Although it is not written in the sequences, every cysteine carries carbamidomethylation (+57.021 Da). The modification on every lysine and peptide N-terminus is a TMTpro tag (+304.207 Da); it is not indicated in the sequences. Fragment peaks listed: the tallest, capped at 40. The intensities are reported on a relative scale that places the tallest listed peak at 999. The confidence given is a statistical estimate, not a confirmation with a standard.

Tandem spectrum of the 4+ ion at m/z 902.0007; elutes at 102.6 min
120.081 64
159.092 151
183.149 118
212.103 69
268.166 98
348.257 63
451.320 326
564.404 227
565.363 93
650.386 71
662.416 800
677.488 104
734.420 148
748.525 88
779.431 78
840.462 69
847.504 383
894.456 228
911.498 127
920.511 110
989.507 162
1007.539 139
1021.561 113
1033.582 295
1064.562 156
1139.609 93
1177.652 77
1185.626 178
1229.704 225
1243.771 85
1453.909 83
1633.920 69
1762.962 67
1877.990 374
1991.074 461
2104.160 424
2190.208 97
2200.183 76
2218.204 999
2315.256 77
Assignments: 451.32 = y(1) +K, 565.36 = y(2) +N, 662.42 = y(3) +P, 920.51 = y(6) +GSN, 1021.56 = y(7) +T, 1177.65 = y(9) +GV, 734.42 = b(4), 847.50 = b(5) +L, 1033.58 = b(6) +W, 1229.70 = b(8) +PV, 1633.92 = b(12), 1762.96 = b(13) +E, 1877.99 = b(14) +D, 1991.07 = b(15) +L, 2104.16 = b(16) +L, 2218.20 = b(17) +N, 2315.26 = b(18) +P, 2200.18 = b(17)-H2O, 2190.21 = a(17), 212.10 = int NP, 268.17 = int PIG, 159.09 = imm(W)
Possible peptides: {"MALNLWPVPHGLEDLLNPIGVTGSNPNK": "99%"}
Precursor error: +0.1 ppm | Matched intensity: 72% | Bond coverage: 17 of 27 | Order not fixed by the main ion series: M1-N4, P7-V8, P9-L12, G20-V21, G23-N25

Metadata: The sample under study is from Rattus norvegicus. Conditions of this sample: material: hippocampus; time: young adult (8 weeks old at start); tmt mix: ethanol gavage and water gavage rats; fraction: 22. The protein sample was treated with trypsin for digestion. Spectrometer: Q Exactive HF.